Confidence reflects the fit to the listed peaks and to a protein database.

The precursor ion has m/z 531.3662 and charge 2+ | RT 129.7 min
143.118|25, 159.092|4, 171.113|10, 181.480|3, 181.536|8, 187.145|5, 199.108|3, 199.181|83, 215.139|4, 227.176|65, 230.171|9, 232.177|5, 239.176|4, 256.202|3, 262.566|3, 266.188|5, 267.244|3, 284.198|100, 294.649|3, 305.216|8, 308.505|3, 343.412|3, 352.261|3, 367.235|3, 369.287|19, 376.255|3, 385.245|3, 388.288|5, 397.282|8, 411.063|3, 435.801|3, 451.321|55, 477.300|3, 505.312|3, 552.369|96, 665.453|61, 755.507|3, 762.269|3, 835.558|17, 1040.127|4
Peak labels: 284.198 b_3; 552.369 y_2; 199.181 a_2; 227.176 b_2; 665.453 y_3; 451.321 y_1; 143.118 internal LG-CO; 369.287 a_4; 835.558 y_5; 171.113 internal LG; 305.216 intact tag; 397.282 b_4; 187.145 internal IT-CO; 266.188 b_3-H2O; 215.139 internal IT; 256.202 a_3; 385.245 internal GIIT
Call: LLGIITK[TMTpro], 0.45; or LLGLITK[TMTpro], 0.45
The sequence fits with Ile and with Leu.
Precursor neutral mass: 1060.718 Da

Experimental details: Organism: Mus musculus. Experimental condition: strain: Ts65Dn x B6C3F1 offspring; material: cerebral cortex synaptic fraction; extract: Triton-insoluble synaptic fraction. Proteins were proteolysed with trypsin. Source instrument: Orbitrap Fusion.